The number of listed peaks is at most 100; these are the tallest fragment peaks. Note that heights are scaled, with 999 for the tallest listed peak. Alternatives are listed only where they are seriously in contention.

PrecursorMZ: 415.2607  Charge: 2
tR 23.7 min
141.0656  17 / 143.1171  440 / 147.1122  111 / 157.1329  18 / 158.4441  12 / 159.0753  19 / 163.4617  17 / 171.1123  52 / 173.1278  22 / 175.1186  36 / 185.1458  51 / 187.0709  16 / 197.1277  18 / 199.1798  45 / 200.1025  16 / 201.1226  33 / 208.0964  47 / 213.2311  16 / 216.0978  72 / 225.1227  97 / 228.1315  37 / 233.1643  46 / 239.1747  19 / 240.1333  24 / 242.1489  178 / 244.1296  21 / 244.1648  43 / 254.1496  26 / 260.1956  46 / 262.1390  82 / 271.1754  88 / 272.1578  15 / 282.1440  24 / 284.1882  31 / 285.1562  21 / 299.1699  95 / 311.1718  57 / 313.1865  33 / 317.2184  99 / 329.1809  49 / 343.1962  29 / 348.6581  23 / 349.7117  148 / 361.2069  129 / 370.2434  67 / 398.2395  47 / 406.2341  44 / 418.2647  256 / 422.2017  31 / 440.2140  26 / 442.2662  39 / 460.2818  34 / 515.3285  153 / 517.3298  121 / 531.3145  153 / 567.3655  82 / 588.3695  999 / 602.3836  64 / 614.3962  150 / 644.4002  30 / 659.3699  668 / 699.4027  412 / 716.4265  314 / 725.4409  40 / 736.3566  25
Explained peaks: 147.1122: y1 +K; 260.1956: y2 +L; 317.2184: y3 +G; 418.2647: y4 +T; 517.3298: y5 +V; 588.3695: y6 +A; 716.4265: y7 +Q; 242.1489: b2 +LQ; 313.1865: b3 +A; 201.1226: y4-NH3(2+); 699.4027: y7-NH3; 349.7117: y7-H2O(2+); 225.1227: b2-NH3; 141.0656: int TG-H2O; 143.1171: int AV-CO; 159.0753: int TG; 171.1123: int AV; 200.1025: int QA; 254.1496: int AVT-H2O; 272.1578: int AVT; 299.1699: int QAV; 329.1809: int AVTG
Potential peptides:
1) LQAVTGLK (0.99)
Modifications: none
Elemental formula: C37H68N10O11
Precursor error: -0.1 ppm
Share of listed intensity explained: 57%
Bonds covered: 7 of 7
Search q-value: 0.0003
Observed mass: 828.507 Da
Order not shown by the fragments: none

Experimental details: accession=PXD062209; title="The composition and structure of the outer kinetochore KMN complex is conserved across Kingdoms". The origin of the sample is Arabidopsis thaliana. Experimental condition: material: cell suspension culture; extract: GSrhino affinity purification, on-bead digest. Proteolysis: trypsin. Mass spectrometer: Q Exactive.